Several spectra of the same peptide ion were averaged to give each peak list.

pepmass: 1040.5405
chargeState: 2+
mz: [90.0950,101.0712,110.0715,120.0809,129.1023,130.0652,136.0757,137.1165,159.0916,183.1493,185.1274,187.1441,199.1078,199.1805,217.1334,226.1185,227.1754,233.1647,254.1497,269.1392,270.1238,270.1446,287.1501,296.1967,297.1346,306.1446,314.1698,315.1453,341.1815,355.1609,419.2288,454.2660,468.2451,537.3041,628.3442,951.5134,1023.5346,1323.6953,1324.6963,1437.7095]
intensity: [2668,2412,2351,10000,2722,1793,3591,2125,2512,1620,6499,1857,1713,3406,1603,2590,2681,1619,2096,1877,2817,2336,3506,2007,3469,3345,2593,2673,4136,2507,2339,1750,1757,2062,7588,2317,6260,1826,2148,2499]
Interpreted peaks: {"185.1274": "y1 +R(+10)", "951.5134": "y8", "1323.6953": "y11 +PFQ", "315.1453": "b2 +QW", "297.1346": "b2-18", "101.0712": "a1", "287.1501": "a2", "355.1609": "int QPE", "468.2451": "int QPEL", "120.0809": "imm(F)", "159.0916": "imm(W)", "1324.6963": "y11 13C"}
Assignment: QWIIDTPFQPELENAIR(+10) (90%)
Modifications: a heavy SILAC label on R17; Formula: C89[13C]6H144N20[15N]4O28; Calculated monoisotopic mass: 2079.0665 Da; Explained intensity: 35%; Cleavages seen: 4 of 16; From protein: Phosphoenolpyruvate synthase (ppsA, P23538); Position in protein: 93-109; Stretches of unproven order: Q1-W2, I3-T6, P7-Q9, P10-I16

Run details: Sampled organism(s): Escherichia coli. Fragmentation technique: HCD.